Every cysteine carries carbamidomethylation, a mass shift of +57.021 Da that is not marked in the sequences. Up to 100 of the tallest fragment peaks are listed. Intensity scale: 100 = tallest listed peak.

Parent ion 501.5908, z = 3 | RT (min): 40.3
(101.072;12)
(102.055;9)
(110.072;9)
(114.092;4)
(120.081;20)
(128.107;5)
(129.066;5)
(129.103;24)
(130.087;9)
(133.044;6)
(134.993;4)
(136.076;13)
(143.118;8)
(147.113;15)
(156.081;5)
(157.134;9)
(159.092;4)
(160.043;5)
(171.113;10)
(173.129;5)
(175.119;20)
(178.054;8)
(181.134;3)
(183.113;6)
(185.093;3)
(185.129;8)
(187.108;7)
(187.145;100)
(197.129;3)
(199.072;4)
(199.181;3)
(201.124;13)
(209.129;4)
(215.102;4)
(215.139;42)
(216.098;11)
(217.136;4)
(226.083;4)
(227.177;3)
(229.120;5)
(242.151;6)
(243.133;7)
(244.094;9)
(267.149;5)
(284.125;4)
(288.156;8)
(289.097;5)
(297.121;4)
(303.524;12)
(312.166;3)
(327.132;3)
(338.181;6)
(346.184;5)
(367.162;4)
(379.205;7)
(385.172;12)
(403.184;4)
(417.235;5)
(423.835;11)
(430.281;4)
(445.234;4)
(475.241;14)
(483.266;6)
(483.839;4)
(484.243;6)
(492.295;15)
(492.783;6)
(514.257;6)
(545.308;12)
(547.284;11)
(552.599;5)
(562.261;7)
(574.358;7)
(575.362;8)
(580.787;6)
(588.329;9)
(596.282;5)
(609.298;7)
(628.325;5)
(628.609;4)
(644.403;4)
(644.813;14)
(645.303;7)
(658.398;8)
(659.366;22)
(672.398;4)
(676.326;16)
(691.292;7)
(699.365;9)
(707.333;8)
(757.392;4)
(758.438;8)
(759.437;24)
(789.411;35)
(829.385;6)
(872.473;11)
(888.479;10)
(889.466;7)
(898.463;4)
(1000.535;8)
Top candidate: TLAGCGANVAIHYR
Reliability: almost certain, 99%
Also possible: nothing close
Calculated mass: 1501.7460 Da; From protein: SDR family oxidoreductase (KB449_21850, A0ABT6TM16); Protein positions: 26-39; Measured neutral mass: 1501.751 Da; Order taken from the database: T1-L2, G6-A7
Identified fragments:
a2+ 187.145
b2+ 215.139
y5+ 659.366
y1+ 175.119
y12++ 644.813
y3+ 475.241
immonium Y 136.076
y7+ 872.473
immonium H 110.072
y4+ 588.329
y6+ 758.438
y9+ 1000.535
y11++ 609.298
y2+ 338.181
immonium C(cam) 133.044
internal LAG 242.151
y10++ 580.787
internal AGC 289.097
b2-H2O+ 197.129

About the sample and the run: The sample was obtained from Cohnella sp. Sample details: strain: 56 VKM B-36720; genome: JAZDQE000000000; material: culture supernatant (secretome); extract: in-gel tryptic digest. Proteins were subjected to digestion with trypsin. Spectra were acquired by HCD fragmentation; the instrument was Q Exactive HF.